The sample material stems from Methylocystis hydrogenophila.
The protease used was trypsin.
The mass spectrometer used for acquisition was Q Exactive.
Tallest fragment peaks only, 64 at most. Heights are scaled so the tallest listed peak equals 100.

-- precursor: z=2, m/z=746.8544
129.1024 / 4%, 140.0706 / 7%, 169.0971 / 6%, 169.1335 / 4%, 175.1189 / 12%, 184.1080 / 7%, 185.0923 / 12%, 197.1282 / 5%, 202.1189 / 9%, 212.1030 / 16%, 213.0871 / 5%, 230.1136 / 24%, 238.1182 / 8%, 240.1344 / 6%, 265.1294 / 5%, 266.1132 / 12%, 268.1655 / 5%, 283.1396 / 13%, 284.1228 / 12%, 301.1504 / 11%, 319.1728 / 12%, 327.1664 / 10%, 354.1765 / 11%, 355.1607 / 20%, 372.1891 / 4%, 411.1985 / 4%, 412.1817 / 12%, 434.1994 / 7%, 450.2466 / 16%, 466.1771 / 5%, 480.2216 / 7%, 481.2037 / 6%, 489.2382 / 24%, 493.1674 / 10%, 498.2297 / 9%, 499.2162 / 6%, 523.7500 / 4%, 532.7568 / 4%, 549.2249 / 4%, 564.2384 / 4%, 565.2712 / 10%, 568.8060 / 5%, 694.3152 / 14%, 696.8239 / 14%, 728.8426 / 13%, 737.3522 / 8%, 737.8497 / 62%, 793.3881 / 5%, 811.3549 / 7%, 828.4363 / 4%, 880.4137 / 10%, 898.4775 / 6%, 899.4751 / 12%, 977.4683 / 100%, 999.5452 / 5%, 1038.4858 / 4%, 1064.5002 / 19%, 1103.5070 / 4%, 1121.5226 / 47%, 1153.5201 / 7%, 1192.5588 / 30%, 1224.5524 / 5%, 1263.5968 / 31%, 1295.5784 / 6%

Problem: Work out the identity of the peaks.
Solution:
- y8, 977.4683
- parent-H2O(2+), 737.8497
- y10, 1121.5226
- y12, 1263.5968
- y11, 1192.5588
- b2, 230.1136
- y8(2+), 489.2382
- b4-NH3, 355.1607
- y9, 1064.5002
- y3, 450.2466
- b2-H2O, 212.1030
- y5, 694.3152
- b3-H2O, 283.1396
- int. SP, 185.0923
- b3-NH3, 284.1228
- b5-NH3, 412.1817
- y1, 175.1189
- b3, 301.1504
- b4-H2O, 354.1765
- y7, 880.4137
- y4, 565.2712
- b6-H2O, 498.2297
- a2, 202.1189
- b6-NH3, 499.2162
- y6, 793.3881
- b2-NH3, 213.0871
- y9-H2O(2+), 523.7500
- y9(2+), 532.7568
- b4, 372.1891
- y10-H2O, 1103.5070
- b5-H2O, 411.1985

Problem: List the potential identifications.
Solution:
1. QTAAGSPSVEDFQR (prob. 0.99)

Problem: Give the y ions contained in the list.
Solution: y1, y3, y4, y5, y6, y7, y8, y9, y10, y11 and y12.

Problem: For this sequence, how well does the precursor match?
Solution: Error -0.8 ppm vs. calculated m/z 746.8550.

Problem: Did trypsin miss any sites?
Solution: Zero missed sites.

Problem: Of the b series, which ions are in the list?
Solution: b2, b3 and b4.